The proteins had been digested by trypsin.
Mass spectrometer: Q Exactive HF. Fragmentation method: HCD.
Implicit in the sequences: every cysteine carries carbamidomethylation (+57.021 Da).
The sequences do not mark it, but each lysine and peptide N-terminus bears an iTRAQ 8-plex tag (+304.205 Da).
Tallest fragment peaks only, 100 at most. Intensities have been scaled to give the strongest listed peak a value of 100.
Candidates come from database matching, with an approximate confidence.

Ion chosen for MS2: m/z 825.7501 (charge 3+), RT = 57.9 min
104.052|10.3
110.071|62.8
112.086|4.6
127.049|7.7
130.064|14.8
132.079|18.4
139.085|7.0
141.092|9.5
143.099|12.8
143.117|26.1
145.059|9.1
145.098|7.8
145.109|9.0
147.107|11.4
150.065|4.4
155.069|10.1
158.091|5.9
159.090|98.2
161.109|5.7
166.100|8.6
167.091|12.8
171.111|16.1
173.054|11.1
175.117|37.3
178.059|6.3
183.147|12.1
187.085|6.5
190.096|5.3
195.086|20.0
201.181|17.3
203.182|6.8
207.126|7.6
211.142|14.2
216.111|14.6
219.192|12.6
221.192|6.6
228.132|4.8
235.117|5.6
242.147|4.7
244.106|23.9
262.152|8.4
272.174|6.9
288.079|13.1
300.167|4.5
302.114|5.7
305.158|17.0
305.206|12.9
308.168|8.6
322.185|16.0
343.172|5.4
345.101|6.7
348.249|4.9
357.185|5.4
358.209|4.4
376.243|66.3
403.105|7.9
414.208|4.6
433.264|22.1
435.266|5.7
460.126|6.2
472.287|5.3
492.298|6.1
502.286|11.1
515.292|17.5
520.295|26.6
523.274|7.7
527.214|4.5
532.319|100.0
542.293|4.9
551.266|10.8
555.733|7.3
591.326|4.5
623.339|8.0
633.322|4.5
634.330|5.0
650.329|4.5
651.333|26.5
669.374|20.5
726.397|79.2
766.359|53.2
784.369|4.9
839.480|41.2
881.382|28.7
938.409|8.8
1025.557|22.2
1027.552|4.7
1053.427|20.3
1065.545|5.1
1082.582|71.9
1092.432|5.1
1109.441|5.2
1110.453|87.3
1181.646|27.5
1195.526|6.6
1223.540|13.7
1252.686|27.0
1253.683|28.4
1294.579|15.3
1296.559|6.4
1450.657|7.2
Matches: {"AGSMDN[+0.9840]GDGIAVGWLGHPIFR": "99%"}
Mods: deamidation on N6; Mass error: -1.4 ppm; Explained intensity: 82%; Backbone bonds with an ion: 20 of 20; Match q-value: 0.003; Precursor neutral mass: 2474.228 Da; Order not fixed by the main ion series: none
Peaks accounted for: M immonium (104.052) | H immonium (110.071) | R-NH3 immonium (112.086) | internal GS-H2O (127.049) | internal GI-CO (143.117) | internal GS (145.059) | y1-NH3 (158.091) | W immonium (159.090) | internal GH-CO (167.091) | internal GI (171.111) | internal N[+0.9840]G (173.054) | y1 (175.117) | internal PI-CO (183.147) | internal GH (195.086) | internal PI (211.142) | internal GW-CO (216.111) | internal AVG (228.132) | internal HP (235.117) | internal GIA (242.147) | internal GW (244.106) | internal WL-CO (272.174) | internal DN[+0.9840]G (288.079) | internal WL (300.167) | y2-NH3 (305.158) | internal LGH (308.168) | y2 (322.185) | internal VGW (343.172) | internal N[+0.9840]GDG (345.101) | a1 (348.249) | internal GWL (357.185) | internal PIF (358.209) | b1 (376.243) | internal DN[+0.9840]GD (403.105) | internal AVGW (414.208) | b2 (433.264) | y3 (435.266) | a3 (492.298) | b3-H2O (502.286) | y4-NH3 (515.292) | b3 (520.295) | y4 (532.319) | y10^2 (591.326) | a4 (623.339) | b4-H2O (633.322) | b4 (651.333) | y5 (669.374) | y6 (726.397) | b5 (766.359) | y7 (839.480) | b6 (881.382) | b7 (938.409) | y8 (1025.557) | b8 (1053.427) | y9-NH3 (1065.545) | y9 (1082.582) | b9-H2O (1092.432) | b9 (1110.453) | y10 (1181.646) | b10 (1223.540) | y11 (1252.686) | y11 iso1 (1253.683) | b11 (1294.579) | b13 (1450.657)